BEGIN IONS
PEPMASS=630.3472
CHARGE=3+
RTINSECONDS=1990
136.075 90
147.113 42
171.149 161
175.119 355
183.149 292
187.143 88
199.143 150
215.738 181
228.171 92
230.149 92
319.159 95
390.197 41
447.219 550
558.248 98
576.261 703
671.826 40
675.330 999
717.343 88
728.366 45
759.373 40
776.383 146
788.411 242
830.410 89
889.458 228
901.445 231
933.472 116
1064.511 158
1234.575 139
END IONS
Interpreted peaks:
m/z 147.113: y1
m/z 319.159: y3
m/z 390.197: y4
m/z 447.219: y5
m/z 576.261: y6
m/z 675.330: y7
m/z 788.411: y8
m/z 889.458: y9
m/z 1234.575: y12
m/z 228.171: b2
m/z 558.248: y6-H2O
m/z 171.149: int. VV-CO
m/z 199.143: int. VV
m/z 230.149: int. TK
Candidate sequences:
* KVVVTKDETTIVEGAGDK (tentative, 50%)
* KVVVTKDETTLVEGAGDK (tentative, 50%)
The I/L forms fit the peaks equally well.

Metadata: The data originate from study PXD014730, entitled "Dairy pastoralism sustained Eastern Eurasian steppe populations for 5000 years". Ancient dental calculus from individuals at archaeological sites in the Eastern Eurasian steppe was analysed by shotgun proteomics to detect dietary milk proteins. The aim was to date the onset of ruminant and horse dairying across about 5000 years. Experimental condition: organism: Homo sapiens (ancient); material: dental calculus; extract: demineralized, SP3 protein extraction. Protein cleavage by trypsin. MS/MS acquired on Q Exactive.